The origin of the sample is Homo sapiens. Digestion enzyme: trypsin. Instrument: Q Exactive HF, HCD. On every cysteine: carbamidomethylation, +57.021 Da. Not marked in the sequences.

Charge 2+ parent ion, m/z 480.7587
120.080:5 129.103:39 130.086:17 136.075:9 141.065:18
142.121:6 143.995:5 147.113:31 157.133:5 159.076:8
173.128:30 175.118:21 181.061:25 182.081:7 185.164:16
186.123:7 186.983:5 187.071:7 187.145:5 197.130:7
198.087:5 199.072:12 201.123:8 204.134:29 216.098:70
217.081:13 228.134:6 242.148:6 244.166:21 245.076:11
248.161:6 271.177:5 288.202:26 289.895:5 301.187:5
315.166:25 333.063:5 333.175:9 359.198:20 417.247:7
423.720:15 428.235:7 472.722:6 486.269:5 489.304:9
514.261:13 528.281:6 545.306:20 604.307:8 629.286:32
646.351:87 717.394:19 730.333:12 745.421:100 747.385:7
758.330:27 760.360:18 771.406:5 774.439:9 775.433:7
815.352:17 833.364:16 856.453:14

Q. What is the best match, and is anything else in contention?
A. SQVTQELR
Posterior probability: 99%

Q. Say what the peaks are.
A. 175.118: y1 | 288.202: y2 | 417.247: y3 | 545.306: y4 | 646.351: y5 | 745.421: y6 | 216.098: b2 | 315.166: b3 | 271.177: y2-NH3 | 528.281: y4-NH3 | 856.453: y7-NH3 | 428.235: y7-H2O²⁺ | 198.087: b2-H2O | 199.072: b2-NH3

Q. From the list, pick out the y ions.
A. y1, y2, y3, y4, y5 and y6.

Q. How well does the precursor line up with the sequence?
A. The calculated m/z equals 480.7591; accordingly, the error equals -0.8 ppm.

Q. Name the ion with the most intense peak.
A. The peak at m/z 745.421 is the ion y6, which here means the last 6 residues (VTQELR), charge 1+.

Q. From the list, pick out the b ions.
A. b2 and b3.